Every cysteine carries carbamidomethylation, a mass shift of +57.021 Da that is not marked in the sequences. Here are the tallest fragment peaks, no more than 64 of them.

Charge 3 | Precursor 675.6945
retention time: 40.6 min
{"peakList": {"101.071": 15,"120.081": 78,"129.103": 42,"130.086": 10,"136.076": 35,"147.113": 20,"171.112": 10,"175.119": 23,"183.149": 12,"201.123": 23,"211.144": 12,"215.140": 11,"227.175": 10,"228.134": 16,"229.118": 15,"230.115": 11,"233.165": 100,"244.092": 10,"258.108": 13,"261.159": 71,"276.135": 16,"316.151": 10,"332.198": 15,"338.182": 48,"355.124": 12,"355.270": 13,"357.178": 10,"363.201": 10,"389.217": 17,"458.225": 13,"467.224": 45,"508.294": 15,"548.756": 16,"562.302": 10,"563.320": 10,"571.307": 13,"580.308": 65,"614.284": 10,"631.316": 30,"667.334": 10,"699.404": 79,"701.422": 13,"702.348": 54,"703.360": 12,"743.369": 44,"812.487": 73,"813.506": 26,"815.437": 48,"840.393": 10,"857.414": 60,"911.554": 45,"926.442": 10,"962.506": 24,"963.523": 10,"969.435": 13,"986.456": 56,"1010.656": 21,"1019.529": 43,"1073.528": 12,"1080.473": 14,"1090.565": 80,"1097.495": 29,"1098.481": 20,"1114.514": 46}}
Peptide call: KLLTQDLVQENYLEYR
Confidence in the match: near certain
Calculated mass: 2024.0579 Da; Precursor mass error: +1.9 ppm; Bonds covered: 11 of 15
Ion assignments:
y1: 175.119
y2: 338.182
y3: 467.224
y4: 580.308
y5: 743.369
y6: 857.414
y7: 986.456
y8: 1114.514
b3: 355.270
b6: 699.404
b7: 812.487
b8: 911.554
y4-H2O: 562.302
y6-NH3: 840.393
y7-NH3: 969.435
y8-NH3: 1097.495
y8-H2O 2+: 548.756
int DL-CO: 201.123
int LT: 215.140
int LL: 227.175
int VQ: 228.134
int DL: 229.118
int TQ: 230.115
int QD: 244.092
int QE: 258.108
int QDL: 357.178
int LTQD: 458.225
Q immonium: 101.071
Y immonium: 136.076

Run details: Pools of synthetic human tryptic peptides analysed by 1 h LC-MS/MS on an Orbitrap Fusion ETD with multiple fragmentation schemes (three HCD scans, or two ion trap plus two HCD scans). Conditions of this sample: run type: standard. Acquired with HCD fragmentation. Source: synthetic peptides.